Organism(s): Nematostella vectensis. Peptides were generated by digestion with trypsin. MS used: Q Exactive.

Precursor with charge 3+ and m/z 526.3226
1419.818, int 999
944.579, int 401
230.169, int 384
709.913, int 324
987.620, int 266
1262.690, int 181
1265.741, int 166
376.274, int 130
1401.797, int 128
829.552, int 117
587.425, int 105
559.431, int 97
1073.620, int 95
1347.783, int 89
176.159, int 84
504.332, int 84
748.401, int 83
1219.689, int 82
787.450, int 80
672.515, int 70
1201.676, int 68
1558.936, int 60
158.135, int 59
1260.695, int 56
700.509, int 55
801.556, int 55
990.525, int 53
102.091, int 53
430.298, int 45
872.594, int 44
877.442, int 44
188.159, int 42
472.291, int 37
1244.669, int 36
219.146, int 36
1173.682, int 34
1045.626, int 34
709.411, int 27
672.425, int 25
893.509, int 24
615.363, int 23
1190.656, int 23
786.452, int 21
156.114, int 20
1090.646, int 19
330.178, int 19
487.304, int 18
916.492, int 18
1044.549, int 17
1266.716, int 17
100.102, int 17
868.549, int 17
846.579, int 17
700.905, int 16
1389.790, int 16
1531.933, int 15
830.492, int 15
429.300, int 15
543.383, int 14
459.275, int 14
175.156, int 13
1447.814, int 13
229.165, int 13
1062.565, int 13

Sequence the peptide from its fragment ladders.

A precursor at m/z 526.3226 with charge 3+ means a neutral mass of 1575.946 Da.

Here is the y series, read from the C-terminus and starting from water plus a proton (19.018):
y1 376.274: +357.256 = K(+229.16)
y2 504.332: +128.058 = Q
y4 748.401: +244.069 = tentatively D + E, or M(+15.99) + P, order unknown
y5 877.442: +129.041 = E
y6 990.525: +113.083 = L/I
Step from the last y ion to MH+: 586.43 = K(+229.16) with the terminal +229.16

b ions, from the N-terminus, starting at a proton (1.007):
b1 587.425: +586.418 = K(+229.16) with the terminal +229.16
b2 700.509: +113.084 = L/I
b3 829.552: +129.043 = E
b4 944.579: +115.027 = D
b5 1073.620: +129.041 = E
b6 1201.676: +128.056 = Q
From the last b ion to the whole peptide (MH+, less water): 357.27 = K(+229.16)

The matched sequence, (tmt)-K(tmt)LEDEQK(tmt), has a theoretical mass of 1575.944 Da. Caveat: nothing in these steps tells L from I.

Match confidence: 0.99
Assigned peaks: whole tag = 230.169 | y1 = 376.274 | y2-17 = 487.304 | y2 = 504.332 | a1 = 559.431 | b1 = 587.425 | y3-18 = 615.363 | a2 = 672.515 | b2 = 700.509 | y4 = 748.401 | a3 = 801.556 | b3 = 829.552 | y5 = 877.442 | b4 = 944.579 | y6 = 990.525 | a5 = 1045.626 | b5 = 1073.620 | a6 = 1173.682 | b6 = 1201.676